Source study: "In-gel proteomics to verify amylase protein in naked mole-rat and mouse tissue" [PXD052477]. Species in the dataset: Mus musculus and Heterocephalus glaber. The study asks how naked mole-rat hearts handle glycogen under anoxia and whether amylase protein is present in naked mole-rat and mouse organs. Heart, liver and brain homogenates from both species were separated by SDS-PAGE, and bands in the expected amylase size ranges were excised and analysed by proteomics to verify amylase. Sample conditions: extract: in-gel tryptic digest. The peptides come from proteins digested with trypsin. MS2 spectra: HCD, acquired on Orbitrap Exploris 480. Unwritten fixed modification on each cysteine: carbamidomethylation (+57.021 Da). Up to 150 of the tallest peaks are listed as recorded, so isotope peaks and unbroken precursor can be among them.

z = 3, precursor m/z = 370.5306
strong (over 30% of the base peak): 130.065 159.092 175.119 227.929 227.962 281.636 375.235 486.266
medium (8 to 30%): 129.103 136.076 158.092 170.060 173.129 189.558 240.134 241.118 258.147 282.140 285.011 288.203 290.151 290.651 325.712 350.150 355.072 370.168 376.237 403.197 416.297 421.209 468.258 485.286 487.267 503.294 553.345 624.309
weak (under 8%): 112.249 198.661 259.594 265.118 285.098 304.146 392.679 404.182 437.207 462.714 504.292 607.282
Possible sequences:
1. KEYWQSLR, probability 0.99
PTMs: none; Formula: C51H76N14O14; Monoisotopic mass: 1108.5665 Da; Precursor error: +3.1 ppm; Matched intensity: 50%; Bond coverage: 6 of 7; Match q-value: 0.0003; Protein's organism: Heterocephalus glaber; Observed mass: 1108.570 Da; Order taken from the database: K1-E2
Fragment matches:
ion	m/z
Imm-Y	136.076
y1-17	158.092
Imm-W	159.092
y1	175.119
b2-18	240.134
b2-17	241.118
b2	258.147
y2	288.203
b4(2+)	304.146
internal YW	350.150
y3	375.235
y3 isotope	376.237
b3-18	403.197
b3-17	404.182
b3	421.209
y4-18	485.286
y4-17	486.266
y4-17 isotope	487.267
y4	503.294
b4	607.282